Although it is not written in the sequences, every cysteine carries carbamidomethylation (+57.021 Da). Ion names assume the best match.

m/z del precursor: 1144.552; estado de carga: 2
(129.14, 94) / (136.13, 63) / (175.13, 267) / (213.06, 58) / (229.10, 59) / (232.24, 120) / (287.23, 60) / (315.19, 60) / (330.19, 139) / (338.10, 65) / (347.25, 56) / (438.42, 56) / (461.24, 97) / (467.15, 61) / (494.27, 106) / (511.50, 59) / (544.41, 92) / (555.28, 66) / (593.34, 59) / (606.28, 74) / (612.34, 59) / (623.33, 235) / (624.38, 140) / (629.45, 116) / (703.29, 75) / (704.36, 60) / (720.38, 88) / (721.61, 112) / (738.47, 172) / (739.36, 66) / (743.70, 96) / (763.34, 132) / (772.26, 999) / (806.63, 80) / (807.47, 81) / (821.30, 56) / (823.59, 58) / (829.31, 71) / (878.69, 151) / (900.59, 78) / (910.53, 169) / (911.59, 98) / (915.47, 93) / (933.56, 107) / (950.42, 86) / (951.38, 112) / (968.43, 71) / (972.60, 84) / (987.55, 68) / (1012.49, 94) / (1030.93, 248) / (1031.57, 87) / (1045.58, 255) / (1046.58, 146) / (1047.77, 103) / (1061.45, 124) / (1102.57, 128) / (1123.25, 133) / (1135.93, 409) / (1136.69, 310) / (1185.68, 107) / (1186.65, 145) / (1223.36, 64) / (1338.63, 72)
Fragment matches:
| m/z | ion |
|---|---|
| 175.13 | y1 +R |
| 338.10 | y2 +Y |
| 494.27 | y3 +R |
| 623.33 | y4 +E |
| 738.47 | y5 +D |
| 950.42 | y7 +PD |
| 1186.65 | y9 +VH |
| 629.45 | y10²⁺ +A |
| 721.61 | y12²⁺ +AI |
| 772.26 | y13²⁺ +T |
| 229.10 | b2 +VE |
| 330.19 | b3 +T |
| 461.24 | b4 +M |
| 1031.57 | b10 |
| 1102.57 | b11 +A |
| 1338.63 | b13 +VH |
| 606.28 | y4-NH3 |
| 720.38 | y5-H2O |
| 829.31 | b8-H2O |
| 1135.93 | prec-H2O²⁺ |
| 136.13 | Y immonium |
| 739.36 | y5 isotope |
Candidate: VETMLGDTAIAVHPDDERYR (almost certain)
PTMs: none
Elemental formula: C97H154N28O34S
Theoretical neutral mass: 2287.0903 Da
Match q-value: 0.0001
From protein: Valine--tRNA ligase (valS, I7G5N8)
Species: Mycolicibacterium smegmatis
Observed mass: 2287.089 Da

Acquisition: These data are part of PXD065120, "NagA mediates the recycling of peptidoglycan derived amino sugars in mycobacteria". The sample was sourced from Mycolicibacterium smegmatis. Experimental condition: material: whole cells; medium: Middlebrook 7H9; time: mid-exponential phase (OD600 0.8); genotype: nagA deletion mutant. The digest was prepared with trypsin. The mass spectrometer used for acquisition was Orbitrap Fusion. Fragment masses are of low resolution, good to about 0.5 m/z.